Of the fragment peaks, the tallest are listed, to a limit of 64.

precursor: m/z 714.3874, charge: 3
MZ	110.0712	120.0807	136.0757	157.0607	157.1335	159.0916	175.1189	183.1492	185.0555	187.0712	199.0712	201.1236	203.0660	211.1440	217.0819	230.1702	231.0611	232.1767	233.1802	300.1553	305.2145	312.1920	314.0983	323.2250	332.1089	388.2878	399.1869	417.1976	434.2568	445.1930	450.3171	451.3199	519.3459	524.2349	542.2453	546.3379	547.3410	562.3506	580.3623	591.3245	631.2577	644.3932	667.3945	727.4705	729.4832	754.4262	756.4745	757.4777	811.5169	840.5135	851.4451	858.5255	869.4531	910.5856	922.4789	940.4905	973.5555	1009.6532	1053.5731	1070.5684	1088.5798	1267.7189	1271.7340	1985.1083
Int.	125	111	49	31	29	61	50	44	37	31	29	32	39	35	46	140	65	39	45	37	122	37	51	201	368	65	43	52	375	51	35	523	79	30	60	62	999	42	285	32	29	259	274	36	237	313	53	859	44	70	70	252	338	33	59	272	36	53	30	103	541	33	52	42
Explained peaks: int(LP-CO) at 183.1492; int(DS-H2O) at 185.0555; int(AD) at 187.0712; int(TN[Deamidated]-H2O) at 199.0712; int(DS) at 203.0660; int(LP) at 211.1440; int(TN[Deamidated]) at 217.0819; int(N[Deamidated]D) at 231.0611; int(DIA) at 300.1553; tag ion at 305.2145; int(PIT) at 312.1920; int(TN[Deamidated]D-H2O) at 314.0983; int(TN[Deamidated]D) at 332.1089; b1 at 434.2568; int(ITN[Deamidated]D) at 445.1930; y1 at 451.3199; a2 at 519.3459; int(PITN[Deamidated]D) at 542.2453; b2 at 547.3410; y2-H2O at 562.3506; y2 at 580.3623; b3 at 644.3932; y3 at 667.3945; a4 at 729.4832; y4 at 754.4262; b4 at 757.4777; b5-H2O at 840.5135; y5-H2O at 851.4451; b5 at 858.5255; y5 at 869.4531; y6-H2O at 922.4789; y6 at 940.4905; b6 at 973.5555; y7 at 1053.5731; b7-H2O at 1070.5684; b7 at 1088.5798
Suggested sequence: [TMTpro]-ELPITN[Deamidated]DIADSSEK[TMTpro] (prob. 0.99)
Error: +0.3 ppm | Share of listed intensity explained: 81% | Backbone bonds with an ion: 13 of 13 | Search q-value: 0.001

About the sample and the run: Organism(s): Rattus norvegicus. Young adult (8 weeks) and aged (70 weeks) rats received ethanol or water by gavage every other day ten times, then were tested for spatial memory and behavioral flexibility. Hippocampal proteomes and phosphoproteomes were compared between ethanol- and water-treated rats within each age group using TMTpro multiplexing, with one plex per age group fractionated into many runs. Experimental condition: material: hippocampus; time: young adult (8 weeks old at start); tmt mix: ethanol gavage and water gavage rats; fraction: 13. Proteins were digested with trypsin. The peptides were measured on Q Exactive HF.